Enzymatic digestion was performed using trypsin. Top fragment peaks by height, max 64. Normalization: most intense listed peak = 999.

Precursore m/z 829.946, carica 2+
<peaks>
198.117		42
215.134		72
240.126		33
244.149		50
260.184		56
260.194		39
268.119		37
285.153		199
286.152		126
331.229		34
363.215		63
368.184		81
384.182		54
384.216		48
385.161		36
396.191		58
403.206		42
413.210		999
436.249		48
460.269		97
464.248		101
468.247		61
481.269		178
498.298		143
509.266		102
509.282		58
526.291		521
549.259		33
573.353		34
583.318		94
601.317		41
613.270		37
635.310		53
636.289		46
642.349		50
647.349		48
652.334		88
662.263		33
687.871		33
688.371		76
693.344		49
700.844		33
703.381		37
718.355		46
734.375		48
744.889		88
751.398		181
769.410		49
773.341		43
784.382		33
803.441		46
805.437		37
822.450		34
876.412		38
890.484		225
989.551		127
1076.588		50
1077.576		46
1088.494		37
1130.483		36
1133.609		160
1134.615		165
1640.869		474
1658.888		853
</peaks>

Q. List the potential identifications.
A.
  (+57.02)-LNQIGSVSETLEAIK, probable

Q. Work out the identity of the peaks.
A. y2 (260.194), y3 (331.229), y4 (460.269), y5 (573.353), y7 (803.441), y8 (890.484), y9 (989.551), y10 (1076.588), y11 (1133.609), y13(2+) (687.871), y14(2+) (744.889), b2 (285.153), b3 (413.210), b4 (526.291), b5 (583.318), b7 (769.410), b3-NH3 (396.191), b4-NH3 (509.266), b6-H2O (652.334), b7-H2O (751.398), a4 (498.298), parent (1658.888), y11 M+1 (1134.615)

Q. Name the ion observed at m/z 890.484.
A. Identity of m/z 890.484: y8 - the last 8 residues (SETLEAIK), charge 1+.

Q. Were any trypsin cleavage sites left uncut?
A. It has none.